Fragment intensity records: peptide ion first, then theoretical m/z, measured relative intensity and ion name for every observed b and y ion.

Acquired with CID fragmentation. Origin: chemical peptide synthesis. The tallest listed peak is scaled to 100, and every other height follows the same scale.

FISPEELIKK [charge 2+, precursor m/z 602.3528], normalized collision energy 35
• 261.1598=18 (b2)
• 275.2078=3 (y2)
• 348.1918=12 (b3)
• 388.2918=2 (y3)
• 428.7606=9 (y7++)
• 445.2445=1 (b4)
• 472.2766=100 (y8++)
• 501.3759=5 (y4)
• 528.8186=7 (y9++)
• 529.3000=1 (b9++)
• 574.2871=59 (b5)
• 630.4185=5 (y5)
• 703.3297=3 (b6)
• 759.4611=3 (y6)
• 816.4138=3 (b7)
• 856.5139=39 (y7)
• 929.4979=5 (b8)
• 943.5459=75 (y8)
• 1056.6299=3 (y9)
• 1057.5928=3 (b9)

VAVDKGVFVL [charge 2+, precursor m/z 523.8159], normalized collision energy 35
• 171.1128=12 (b2)
• 231.1703=13 (y2)
• 270.1812=5 (b3)
• 378.2387=16 (y3)
• 385.2082=5 (b4)
• 408.7343=20 (b8++)
• 438.7631=14 (y8++)
• 458.2686=100 (b9++)
• 474.2816=4 (y9++)
• 477.3072=2 (y4)
• 513.3031=8 (b5)
• 534.3286=1 (y5)
• 570.3246=2 (b6)
• 662.4236=6 (y6)
• 669.3930=37 (b7)
• 777.4505=23 (y7)
• 816.4614=75 (b8)
• 876.5189=55 (y8)
• 915.5298=48 (b9)
• 947.5560=6 (y9)

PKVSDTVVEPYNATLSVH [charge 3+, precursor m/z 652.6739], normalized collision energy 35
• 342.1772=6 (y3)
• 364.2029=2 (b7++)
• 413.7371=2 (b8++)
• 452.7298=2 (y8++)
• 455.2613=7 (y4)
• 478.2584=22 (b9++)
• 501.2562=100 (y9++)
• 526.7848=5 (b10++)
• 527.2824=6 (b5)
• 556.3090=17 (y5)
• 565.7775=9 (y10++)
• 608.3164=6 (b11++)
• 615.3117=3 (y11++)
• 627.3461=11 (y6)
• 628.3301=6 (b6)
• 665.3379=3 (b12++)
• 700.8564=12 (b13++)
• 715.3698=1 (y13++)
• 727.3985=19 (b7)
• 741.3890=17 (y7)
• 751.3803=4 (b14++)
• 807.9223=3 (b15++)
• 826.4669=20 (b8)
• 851.4384=2 (b16++)
• 900.9725=4 (b17++)
• 904.4523=7 (y8)
• 929.9809=3 (y17++)
• 955.5095=40 (b9)
• 1001.5051=43 (y9)
• 1130.5476=7 (y10)
• 1215.6256=2 (b11)
• 1229.6161=1 (y11)